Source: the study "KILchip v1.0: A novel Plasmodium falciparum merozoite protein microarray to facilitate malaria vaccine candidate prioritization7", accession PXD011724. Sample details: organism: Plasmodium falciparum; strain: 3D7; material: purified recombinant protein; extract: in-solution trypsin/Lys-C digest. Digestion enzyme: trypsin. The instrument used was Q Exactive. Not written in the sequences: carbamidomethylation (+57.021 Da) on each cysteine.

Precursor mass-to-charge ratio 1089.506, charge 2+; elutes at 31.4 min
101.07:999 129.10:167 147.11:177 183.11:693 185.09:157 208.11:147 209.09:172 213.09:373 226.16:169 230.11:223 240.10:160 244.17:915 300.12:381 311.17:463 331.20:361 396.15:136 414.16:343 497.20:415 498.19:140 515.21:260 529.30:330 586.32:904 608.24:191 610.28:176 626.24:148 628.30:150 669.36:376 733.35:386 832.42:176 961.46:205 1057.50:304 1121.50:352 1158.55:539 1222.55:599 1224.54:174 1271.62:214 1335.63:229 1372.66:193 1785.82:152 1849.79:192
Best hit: KAQAVSEEEEEEEGKSSSPK (prob. 60%)
Observed mass: 2176.997 Da
Explained peaks: imm Q at 101.07, y1-H2O at 129.10, y1 at 147.11, b2-NH3 at 183.11, y2-H2O at 226.16, y2 at 244.17, b3-NH3 at 311.17, y3 at 331.20